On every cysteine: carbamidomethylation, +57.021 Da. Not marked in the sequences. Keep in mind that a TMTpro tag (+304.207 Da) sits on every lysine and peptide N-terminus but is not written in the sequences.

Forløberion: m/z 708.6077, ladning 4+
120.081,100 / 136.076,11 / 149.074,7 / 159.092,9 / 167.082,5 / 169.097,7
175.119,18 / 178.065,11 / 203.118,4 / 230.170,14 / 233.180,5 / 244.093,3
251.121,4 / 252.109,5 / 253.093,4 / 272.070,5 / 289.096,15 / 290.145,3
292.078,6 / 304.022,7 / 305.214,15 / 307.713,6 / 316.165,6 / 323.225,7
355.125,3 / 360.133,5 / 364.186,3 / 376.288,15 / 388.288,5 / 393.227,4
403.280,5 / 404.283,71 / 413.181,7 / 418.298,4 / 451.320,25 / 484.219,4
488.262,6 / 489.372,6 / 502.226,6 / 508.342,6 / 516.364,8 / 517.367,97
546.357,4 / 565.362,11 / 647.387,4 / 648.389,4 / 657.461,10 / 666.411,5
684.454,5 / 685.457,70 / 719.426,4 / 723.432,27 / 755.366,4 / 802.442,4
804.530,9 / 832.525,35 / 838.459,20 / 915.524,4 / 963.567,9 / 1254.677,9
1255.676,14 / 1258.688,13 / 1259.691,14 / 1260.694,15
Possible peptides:
#1 VIPAFMCQAGDFTNHN(deam)GTGGK, probability 0.99
PTMs: deamidation on N16
Theoretical neutral mass: 2830.4028 Da
Precursor error: -0.4 ppm
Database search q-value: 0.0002
Protein: Peptidyl-prolyl cis-trans isomerase F, mitochondrial (Ppif, P29117)
Protein positions: 97-117
Protein's organism: Rattus norvegicus
Observed mass: 2830.402 Da
Matched peaks: 120.081 is imm(F) | 169.097 is int(PA) | 244.093 is int(AGD) | 252.109 is int(NH) | 253.093 is int(HN(deam)) | 289.096 is int(CQ) | 292.078 is int(MC) | 305.214 is cleaved tag | 316.165 is int(PAF) | 360.133 is int(CQA) | 376.288 is a1 | 404.283 is b1 | 451.320 is y1 | 488.262 is y7(2+) | 489.372 is a2 | 508.342 is y2 | 517.367 is b2 | 565.362 is y3 | 657.461 is a4 | 666.411 is y4 | 685.457 is b4 | 723.432 is y5 | 755.366 is y12(2+) | 804.530 is a5 | 832.525 is b5 | 838.459 is y6 | 963.567 is b6

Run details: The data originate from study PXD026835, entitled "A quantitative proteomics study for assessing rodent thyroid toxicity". Sample from Rattus norvegicus. enzyme=trypsin. Instrument: Q Exactive HF; fragmentation: HCD.